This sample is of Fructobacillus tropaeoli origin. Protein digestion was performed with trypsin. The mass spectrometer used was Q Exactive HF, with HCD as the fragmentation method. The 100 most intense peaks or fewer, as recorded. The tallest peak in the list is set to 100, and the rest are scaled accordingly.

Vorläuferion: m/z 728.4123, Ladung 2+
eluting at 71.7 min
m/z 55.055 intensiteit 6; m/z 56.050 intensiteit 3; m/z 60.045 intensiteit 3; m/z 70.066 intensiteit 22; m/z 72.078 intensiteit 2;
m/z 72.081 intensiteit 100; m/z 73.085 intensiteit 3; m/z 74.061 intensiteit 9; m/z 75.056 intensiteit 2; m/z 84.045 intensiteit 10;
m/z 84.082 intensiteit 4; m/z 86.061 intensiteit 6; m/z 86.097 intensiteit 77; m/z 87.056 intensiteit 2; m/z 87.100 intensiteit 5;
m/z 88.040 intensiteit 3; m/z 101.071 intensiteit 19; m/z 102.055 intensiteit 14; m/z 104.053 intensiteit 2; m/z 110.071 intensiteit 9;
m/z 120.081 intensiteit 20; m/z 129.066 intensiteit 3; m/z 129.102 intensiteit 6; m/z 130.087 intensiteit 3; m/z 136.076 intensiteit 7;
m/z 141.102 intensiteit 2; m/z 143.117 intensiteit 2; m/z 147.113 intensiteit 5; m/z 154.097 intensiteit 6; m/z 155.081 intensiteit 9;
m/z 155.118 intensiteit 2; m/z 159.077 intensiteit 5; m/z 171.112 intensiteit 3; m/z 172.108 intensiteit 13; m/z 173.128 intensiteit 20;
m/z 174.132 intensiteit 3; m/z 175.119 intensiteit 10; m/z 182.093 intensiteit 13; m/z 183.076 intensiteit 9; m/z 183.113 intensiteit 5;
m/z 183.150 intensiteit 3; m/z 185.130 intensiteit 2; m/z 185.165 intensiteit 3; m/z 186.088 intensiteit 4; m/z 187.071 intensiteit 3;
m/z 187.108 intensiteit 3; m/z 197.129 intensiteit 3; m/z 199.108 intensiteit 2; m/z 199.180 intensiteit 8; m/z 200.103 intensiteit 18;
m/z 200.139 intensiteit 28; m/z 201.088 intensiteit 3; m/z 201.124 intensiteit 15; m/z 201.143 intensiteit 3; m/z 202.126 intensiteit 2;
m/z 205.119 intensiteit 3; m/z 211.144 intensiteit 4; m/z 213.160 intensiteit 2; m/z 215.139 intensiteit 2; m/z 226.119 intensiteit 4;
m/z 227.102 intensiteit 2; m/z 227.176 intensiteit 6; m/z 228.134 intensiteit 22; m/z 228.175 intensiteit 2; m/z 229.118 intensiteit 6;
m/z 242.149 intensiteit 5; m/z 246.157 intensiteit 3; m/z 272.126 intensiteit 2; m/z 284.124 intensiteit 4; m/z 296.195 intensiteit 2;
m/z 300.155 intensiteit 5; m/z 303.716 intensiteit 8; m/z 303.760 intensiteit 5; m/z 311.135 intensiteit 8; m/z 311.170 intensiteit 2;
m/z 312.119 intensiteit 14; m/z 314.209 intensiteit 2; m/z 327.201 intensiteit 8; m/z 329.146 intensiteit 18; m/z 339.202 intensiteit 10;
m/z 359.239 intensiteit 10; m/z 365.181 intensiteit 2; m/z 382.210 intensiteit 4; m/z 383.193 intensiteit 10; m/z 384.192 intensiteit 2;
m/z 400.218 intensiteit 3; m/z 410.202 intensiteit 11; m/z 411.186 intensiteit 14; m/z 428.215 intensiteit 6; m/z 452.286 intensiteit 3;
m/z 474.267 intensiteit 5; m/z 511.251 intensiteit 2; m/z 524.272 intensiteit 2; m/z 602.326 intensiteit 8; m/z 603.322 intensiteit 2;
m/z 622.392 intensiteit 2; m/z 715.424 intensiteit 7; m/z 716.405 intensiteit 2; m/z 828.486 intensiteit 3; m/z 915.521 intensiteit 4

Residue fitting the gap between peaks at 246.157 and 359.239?
Subtraction gives 113.082, which matches the residue mass of leucine or isoleucine (L/I) (113.084).

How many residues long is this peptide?
The peptide is 13 residues long.

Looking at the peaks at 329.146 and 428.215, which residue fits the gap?
The gap is 99.069, which matches valine (V), residue mass 99.068.

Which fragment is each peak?
- imm(S), 60.045
- imm(V), 72.081
- imm(V) 13C, 73.085
- imm(E-H2O), 84.045
- imm(L/I), 86.097
- imm(L/I) 13C, 87.100
- imm(D), 88.040
- a1, 101.071
- imm(E), 102.055
- a2, 172.108
- int(LS-CO), 173.128
- int(LS-CO) 13C, 174.132
- y1, 175.119
- b2-H2O, 182.093
- b2-NH3, 183.076
- int(LS-H2O), 183.113
- int(LA), 185.130
- int(VL-CO), 185.165
- int(LL-CO), 199.180
- b2, 200.103
- int(AE), 201.088
- int(LS), 201.124
- int(LS) 13C, 202.126
- int(VL), 213.160
- int(LL), 227.176
- int(EV), 229.118
- int(LQ), 242.149
- y2, 246.157
- int(LSL-H2O), 296.195
- int(AEV), 300.155
- b3-H2O, 311.135
- b3-NH3, 312.119
- int(LSL), 314.209
- b3, 329.146
- y3, 359.239
- a4, 400.218
- b4-H2O, 410.202
- b4-NH3, 411.186
- b4, 428.215
- y4, 474.267
- b5-NH3, 524.272
- y5, 602.326
- y6, 715.424
- y7, 828.486
- y8, 915.521

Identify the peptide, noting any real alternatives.
QAEVLSLLQDLAR (firm, 99%)

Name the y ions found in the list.
y1, y2, y3, y4, y5, y6, y7 and y8.

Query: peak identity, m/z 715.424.
m/z: 715.424 | Ion: y6 | Description: the last 6 residues (LQDLAR), charge 1+

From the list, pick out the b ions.
b2, b3 and b4.